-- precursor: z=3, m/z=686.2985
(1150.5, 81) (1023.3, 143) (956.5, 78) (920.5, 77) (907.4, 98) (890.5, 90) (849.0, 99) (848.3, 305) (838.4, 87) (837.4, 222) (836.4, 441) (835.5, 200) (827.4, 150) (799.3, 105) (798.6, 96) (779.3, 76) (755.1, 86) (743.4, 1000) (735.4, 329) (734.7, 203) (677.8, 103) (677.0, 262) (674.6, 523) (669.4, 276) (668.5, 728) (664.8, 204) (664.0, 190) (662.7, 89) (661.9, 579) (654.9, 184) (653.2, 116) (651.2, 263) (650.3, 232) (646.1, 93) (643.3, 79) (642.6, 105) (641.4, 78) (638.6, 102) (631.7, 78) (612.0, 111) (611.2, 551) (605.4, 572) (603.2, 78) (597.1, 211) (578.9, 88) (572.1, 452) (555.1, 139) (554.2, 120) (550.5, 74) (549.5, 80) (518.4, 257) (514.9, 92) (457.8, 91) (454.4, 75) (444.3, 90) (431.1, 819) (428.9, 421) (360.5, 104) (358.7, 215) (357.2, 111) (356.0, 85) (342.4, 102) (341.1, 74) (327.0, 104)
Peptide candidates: {"LSDAGQYLC(pam)QAGDDSNSNK": 0.90}
Modifications: propionamide on C9
Calculated monoisotopic mass: 2055.8804 Da
Precursor mass error: -3.3 ppm
Matched intensity: 41%
Bond coverage: 9 of 18
Taxon: Homo sapiens
Measured neutral mass: 2055.874 Da
Marked peaks: 779.3 = y7, 836.4 = y8 +G, 907.4 = y9 +A, 454.4 = y9 2+, 518.4 = y10 2+ +Q, 605.4 = y11 2+ +C(pam), 661.9 = y12 2+ +L, 743.4 = y13 2+ +Y, 444.3 = b5, 572.1 = b6 +Q, 735.4 = b7 +Y, 848.3 = b8 +L, 1150.5 = b10 +C(pam)Q, 611.2 = b11 2+ +A, 755.1 = b14 2+ +GDD, 554.2 = b6-H2O, 798.6 = b15 2+ or y14-H2O 2+, 837.4 = y8 13C

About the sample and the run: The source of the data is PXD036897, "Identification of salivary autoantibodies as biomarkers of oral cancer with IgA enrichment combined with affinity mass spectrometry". The biological material was derived from Homo sapiens. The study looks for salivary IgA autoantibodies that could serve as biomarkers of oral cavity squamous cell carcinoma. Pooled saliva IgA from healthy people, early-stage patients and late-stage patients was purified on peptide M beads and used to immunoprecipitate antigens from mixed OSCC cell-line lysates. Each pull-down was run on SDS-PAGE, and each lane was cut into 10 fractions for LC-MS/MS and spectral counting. The sample: run type: fraction series; strain: OECM-1 and SCC4 cell lysate (mixed); material: antigens immunoprecipitated with salivary IgA; treatment: pull-down with pooled salivary IgA (peptide M beads); extract: SDS-PAGE in-gel tryptic digest; fraction: gel slice 04. enzyme=trypsin. Data were collected with CID fragmentation on LTQ Orbitrap XL. The fragment scans are low resolution (about ±0.5 m/z).